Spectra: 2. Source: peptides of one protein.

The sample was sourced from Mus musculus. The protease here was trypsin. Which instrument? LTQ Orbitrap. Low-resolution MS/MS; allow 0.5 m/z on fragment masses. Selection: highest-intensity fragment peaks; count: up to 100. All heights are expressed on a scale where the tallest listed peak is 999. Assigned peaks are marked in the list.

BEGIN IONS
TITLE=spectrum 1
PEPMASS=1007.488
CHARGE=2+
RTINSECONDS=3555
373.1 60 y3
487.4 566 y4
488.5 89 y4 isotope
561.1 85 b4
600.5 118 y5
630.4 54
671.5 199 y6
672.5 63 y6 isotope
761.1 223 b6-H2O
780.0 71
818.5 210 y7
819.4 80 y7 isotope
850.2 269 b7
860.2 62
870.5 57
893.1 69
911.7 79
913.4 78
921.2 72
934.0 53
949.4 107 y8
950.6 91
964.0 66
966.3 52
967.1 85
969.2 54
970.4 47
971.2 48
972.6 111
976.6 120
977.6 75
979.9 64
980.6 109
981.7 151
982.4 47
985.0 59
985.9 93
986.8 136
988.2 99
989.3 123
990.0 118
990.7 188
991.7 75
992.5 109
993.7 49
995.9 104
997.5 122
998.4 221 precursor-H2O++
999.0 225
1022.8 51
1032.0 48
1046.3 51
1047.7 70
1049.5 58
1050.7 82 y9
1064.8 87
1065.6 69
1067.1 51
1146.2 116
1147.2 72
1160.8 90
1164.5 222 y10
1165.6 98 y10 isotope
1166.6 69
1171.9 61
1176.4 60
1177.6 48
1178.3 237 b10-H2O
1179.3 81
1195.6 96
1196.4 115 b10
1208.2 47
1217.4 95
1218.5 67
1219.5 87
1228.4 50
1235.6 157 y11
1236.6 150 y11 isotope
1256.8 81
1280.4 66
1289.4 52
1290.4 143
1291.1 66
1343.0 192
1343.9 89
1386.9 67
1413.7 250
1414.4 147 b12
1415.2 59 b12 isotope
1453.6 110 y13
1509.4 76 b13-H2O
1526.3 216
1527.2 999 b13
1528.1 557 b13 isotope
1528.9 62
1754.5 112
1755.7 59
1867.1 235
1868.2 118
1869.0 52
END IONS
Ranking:
  (+42.01)-M(+15.99)EELSMANTMFALNLLK: probable
  (+42.01)-MEELSM(+15.99)ANTMFALNLLK: unlikely
The site of the modification is ambiguous.

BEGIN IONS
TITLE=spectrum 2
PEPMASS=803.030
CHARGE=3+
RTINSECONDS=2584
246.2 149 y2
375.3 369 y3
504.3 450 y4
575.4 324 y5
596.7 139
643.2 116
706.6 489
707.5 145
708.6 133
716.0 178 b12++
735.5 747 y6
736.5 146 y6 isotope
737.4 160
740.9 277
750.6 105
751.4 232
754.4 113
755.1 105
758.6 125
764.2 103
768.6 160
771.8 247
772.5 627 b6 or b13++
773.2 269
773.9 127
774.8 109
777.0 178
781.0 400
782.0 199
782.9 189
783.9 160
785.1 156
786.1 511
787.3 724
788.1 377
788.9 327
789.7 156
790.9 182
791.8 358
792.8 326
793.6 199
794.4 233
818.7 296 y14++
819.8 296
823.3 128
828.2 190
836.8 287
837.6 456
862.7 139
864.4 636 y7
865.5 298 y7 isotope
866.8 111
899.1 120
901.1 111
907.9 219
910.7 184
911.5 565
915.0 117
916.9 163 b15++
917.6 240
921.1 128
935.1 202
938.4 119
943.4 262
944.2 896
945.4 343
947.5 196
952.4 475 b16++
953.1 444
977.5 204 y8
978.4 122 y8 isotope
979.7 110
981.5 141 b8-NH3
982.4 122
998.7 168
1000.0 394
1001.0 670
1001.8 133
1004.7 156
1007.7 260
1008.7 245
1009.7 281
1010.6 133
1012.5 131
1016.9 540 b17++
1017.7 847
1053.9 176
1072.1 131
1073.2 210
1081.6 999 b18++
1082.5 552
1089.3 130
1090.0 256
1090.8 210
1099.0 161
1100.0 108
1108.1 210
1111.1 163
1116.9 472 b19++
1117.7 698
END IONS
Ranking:
  KYYSTEPEAVDFLEC(+57.02)AEEAR: confident

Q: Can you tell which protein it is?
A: Plasminogen activator inhibitor 2, macrophage (Serpinb2, P12388).

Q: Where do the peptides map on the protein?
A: MEELSMANTMFALNLLK (1-17), KYYSTEPEAVDFLECAEEAR (147-166).

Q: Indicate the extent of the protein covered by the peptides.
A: In residues: 37 of 415, or 9%.